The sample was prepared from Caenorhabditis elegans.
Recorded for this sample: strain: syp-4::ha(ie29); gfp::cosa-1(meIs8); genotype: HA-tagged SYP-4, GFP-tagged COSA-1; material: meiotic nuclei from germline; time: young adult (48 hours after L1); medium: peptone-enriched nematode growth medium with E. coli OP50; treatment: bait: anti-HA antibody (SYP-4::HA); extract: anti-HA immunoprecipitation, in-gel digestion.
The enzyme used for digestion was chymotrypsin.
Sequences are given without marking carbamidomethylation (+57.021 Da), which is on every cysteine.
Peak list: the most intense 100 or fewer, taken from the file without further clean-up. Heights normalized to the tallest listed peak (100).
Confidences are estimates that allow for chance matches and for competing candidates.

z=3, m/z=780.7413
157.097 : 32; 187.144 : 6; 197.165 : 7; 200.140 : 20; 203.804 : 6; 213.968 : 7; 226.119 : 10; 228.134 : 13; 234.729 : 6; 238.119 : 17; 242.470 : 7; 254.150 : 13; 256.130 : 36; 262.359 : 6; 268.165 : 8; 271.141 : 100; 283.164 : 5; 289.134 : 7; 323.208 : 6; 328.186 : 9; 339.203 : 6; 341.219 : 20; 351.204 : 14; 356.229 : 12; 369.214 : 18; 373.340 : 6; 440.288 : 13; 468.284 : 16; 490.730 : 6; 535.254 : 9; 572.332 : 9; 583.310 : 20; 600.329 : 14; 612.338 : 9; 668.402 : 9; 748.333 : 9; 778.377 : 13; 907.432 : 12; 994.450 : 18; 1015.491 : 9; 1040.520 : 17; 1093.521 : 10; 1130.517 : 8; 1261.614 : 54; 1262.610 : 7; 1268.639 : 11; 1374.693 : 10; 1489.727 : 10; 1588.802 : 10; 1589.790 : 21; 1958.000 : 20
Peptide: GVNLPGTIVDLPAVSEKDCKDL (99%)
Modified residues: only the fixed ones
Chemical formula: C101H170N26O35S
Calculated mass: 2339.2043 Da
Mass error: -0.9 ppm
Share of listed intensity explained: 56%
Backbone bonds with an ion: 11 of 21
Source protein: Pyruvate kinase (pyk-1, B7WNA0)
Organism: Caenorhabditis elegans
Order not shown by the fragments: G1-V2, L4-I8, P12-A13, K17-D18, C19-L22
Assigned peaks: 157.097 (b(2)), 238.119 (int PGT-H2O), 256.130 (int PGT), 268.165 (int LPG), 271.141 (b(3)), 328.186 (int IVD), 369.214 (int LPGT), 468.284 (int PGTIV), 535.254 (y(4)), 583.310 (int PGTIVD), 612.338 (int PAVSEK), 778.377 (y(6)), 907.432 (y(7)), 994.450 (y(8)), 1093.521 (y(9)), 1261.614 (y(11)), 1262.610 (y(11) isotope), 1374.693 (y(12)), 1489.727 (y(13)), 1588.802 (y(14))